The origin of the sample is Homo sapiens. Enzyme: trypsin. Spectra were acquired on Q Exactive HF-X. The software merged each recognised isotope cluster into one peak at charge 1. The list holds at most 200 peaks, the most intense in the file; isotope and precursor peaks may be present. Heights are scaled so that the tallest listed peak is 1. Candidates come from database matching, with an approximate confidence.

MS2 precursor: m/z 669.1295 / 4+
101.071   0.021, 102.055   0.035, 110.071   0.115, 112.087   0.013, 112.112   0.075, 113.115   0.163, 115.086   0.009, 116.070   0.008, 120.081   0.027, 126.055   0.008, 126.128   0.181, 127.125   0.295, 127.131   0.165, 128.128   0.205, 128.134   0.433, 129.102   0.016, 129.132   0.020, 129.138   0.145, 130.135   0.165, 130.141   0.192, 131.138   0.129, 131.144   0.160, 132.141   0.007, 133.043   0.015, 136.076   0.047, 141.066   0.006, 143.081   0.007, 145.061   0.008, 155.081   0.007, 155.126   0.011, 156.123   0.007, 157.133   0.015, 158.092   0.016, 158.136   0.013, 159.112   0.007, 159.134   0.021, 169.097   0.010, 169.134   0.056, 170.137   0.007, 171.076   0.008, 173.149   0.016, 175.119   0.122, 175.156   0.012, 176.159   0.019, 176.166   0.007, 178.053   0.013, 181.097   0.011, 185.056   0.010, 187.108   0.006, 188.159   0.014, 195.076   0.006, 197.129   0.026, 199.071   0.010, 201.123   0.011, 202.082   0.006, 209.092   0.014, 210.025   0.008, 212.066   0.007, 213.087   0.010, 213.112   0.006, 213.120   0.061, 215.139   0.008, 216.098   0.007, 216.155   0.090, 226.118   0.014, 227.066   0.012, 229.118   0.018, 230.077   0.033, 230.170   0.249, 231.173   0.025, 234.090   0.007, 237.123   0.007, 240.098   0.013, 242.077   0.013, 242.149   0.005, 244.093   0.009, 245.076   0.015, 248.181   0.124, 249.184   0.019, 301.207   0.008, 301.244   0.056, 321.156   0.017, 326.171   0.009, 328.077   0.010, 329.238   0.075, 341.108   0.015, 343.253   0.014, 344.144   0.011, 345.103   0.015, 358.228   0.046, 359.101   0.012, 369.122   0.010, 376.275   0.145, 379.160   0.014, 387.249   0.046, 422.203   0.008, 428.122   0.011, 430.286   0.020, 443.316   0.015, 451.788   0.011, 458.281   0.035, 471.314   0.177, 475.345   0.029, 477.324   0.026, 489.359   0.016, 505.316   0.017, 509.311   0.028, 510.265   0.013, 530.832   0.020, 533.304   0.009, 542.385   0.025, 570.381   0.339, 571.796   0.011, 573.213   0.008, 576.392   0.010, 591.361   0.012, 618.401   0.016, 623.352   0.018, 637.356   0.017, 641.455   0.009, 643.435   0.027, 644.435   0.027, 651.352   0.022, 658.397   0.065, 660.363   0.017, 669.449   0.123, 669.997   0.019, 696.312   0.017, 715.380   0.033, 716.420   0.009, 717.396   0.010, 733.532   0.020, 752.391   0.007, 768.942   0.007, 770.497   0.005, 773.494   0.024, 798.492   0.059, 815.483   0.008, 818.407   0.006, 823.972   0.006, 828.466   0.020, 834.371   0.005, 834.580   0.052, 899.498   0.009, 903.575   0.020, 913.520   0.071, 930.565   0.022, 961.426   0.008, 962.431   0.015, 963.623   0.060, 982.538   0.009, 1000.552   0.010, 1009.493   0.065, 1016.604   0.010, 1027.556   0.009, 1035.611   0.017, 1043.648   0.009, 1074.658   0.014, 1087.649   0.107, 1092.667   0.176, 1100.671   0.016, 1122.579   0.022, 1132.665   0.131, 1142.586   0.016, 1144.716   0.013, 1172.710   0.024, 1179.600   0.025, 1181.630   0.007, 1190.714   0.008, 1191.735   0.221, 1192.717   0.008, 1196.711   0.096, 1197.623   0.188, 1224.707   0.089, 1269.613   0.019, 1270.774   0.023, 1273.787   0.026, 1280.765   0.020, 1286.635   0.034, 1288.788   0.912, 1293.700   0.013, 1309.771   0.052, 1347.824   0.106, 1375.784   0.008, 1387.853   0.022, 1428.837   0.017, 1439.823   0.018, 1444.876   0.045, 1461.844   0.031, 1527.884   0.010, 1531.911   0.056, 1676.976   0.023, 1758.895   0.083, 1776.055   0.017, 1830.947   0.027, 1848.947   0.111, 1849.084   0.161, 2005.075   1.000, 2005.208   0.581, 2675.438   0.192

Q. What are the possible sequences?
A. [+229.1629]-GALVVEDNDSGVPVEETK[+229.1629]K[+229.1629] [secure]

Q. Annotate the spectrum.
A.
mz,ion
102.06,imm(E)
126.13,tag reporter
127.13,tag reporter
127.13,tag reporter
128.13,tag reporter
128.13,tag reporter
129.13,tag reporter
129.14,tag reporter
130.14,tag reporter
130.14,tag reporter
131.14,tag reporter
131.14,tag reporter
132.14,tag reporter 13C
145.06,SG internal
169.13,VP-CO internal
170.14,VP-CO internal 13C
197.13,VP internal
201.12,VE-CO internal
202.08,DN-CO internal
227.07,ED-H2O internal
229.12,VE internal
230.08,DN internal
230.17,intact tag
231.17,intact tag 13C
245.08,ED internal
326.17,PVE internal
344.14,VED internal
345.10,DND internal
358.23,b2
376.28,y1
443.32,a3
471.31,b3
542.39,a4
570.38,b4
717.40,EETK[+229.1629] internal
733.53,y2
770.50,a6
798.49,b6
823.97,y11(2+)
834.58,y3
913.52,b7
963.62,y4
1027.56,b8
1074.66,y5-H2O
1092.67,y5
1142.59,b9
1191.74,y6
1269.61,b11-NH3
1270.77,y7-H2O
1286.64,b11
1288.79,y7
1387.85,y8
1444.88,y9
1531.91,y10

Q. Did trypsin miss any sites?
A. The count is 1, after K18.

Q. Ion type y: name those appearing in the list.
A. y1, y2, y3, y4, y5, y6, y7, y8, y9, y10 and y11.